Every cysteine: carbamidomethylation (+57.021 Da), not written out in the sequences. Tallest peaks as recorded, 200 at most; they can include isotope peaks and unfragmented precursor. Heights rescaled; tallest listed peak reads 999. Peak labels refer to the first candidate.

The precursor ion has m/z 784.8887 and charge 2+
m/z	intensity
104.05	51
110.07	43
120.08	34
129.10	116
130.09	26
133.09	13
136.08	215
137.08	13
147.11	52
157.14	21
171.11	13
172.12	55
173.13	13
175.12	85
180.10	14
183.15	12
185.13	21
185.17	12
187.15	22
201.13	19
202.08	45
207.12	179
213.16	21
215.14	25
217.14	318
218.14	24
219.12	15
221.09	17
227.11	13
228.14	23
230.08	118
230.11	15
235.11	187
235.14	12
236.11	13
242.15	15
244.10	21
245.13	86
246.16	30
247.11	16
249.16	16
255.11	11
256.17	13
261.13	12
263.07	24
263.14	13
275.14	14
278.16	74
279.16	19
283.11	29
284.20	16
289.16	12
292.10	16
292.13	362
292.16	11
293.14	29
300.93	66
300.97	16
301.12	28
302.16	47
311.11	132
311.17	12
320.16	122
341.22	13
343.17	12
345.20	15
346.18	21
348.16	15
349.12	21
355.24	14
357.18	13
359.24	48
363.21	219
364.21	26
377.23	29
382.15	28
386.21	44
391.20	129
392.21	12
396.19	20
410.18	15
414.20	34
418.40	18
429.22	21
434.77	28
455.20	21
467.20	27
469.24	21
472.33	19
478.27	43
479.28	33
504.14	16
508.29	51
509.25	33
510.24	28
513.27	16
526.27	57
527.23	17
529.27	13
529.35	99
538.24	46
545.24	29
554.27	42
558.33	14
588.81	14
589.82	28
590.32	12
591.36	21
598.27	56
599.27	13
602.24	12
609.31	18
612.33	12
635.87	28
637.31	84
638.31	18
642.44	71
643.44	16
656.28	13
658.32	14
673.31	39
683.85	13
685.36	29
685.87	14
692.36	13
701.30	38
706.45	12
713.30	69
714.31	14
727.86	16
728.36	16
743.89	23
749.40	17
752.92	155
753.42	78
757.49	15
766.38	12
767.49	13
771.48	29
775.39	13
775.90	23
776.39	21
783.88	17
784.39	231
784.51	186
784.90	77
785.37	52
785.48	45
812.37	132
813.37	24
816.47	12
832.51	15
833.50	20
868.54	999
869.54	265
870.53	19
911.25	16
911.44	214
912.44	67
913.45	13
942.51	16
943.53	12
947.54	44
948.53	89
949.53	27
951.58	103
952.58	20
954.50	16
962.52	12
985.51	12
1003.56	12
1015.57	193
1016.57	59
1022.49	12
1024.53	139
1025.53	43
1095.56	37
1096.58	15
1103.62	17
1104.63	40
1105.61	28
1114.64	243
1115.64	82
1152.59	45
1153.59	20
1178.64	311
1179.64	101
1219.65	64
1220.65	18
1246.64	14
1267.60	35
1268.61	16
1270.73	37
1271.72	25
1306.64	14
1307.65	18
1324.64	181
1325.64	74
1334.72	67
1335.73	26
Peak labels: y(1) at 175.12, y(4) at 598.27, y(5) at 713.30, y(6) at 812.37, y(7) at 911.44, y(8) at 1024.53, y(9) at 1095.56, y(10) at 1152.59, y(11) at 1267.60, y(12) at 1324.64, b(2) at 245.13, b(3) at 302.16, b(6) at 545.24, b(7) at 658.32, y(12)-H2O at 1306.64, b(6)-H2O at 527.23, a(2) at 217.14, internal-GAI at 242.15, internal-N(deam)GA at 244.10, internal-AIV at 284.20, internal-GN(deam)GA at 301.12, internal-GAIV at 341.22, internal-LGN(deam)G at 343.17, internal-N(deam)GAI at 357.18, imm M at 104.05, imm Y at 136.08, imm Y iso1 at 137.08, a(2) iso1 at 218.14, y(4) iso1 at 599.27, y(6) iso1 at 813.37, y(7) iso1 at 912.44, y(7) iso2 at 913.45, y(8) iso1 at 1025.53, y(10) iso1 at 1153.59, y(11) iso1 at 1268.61, y(12) iso1 at 1325.64
Proposed sequence: MLGN(deam)GAIVVDEYMR
Estimated probability: 0.99
Mods: deamidation on N4 | Chemical formula: C67H109N17O22S2 | From protein: FAD-dependent oxidoreductase (RAK27_07505, A0AAW9JV79) | Protein's organism: Carnobacterium maltaromaticum

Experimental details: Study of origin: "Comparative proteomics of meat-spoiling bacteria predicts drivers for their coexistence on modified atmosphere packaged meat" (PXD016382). Recorded for this sample: material: bacterial cells; medium: meat simulation medium; time: exponential growth phase. Digested with trypsin. Instrument used: Q Exactive HF-X. Fragmentation used: HCD.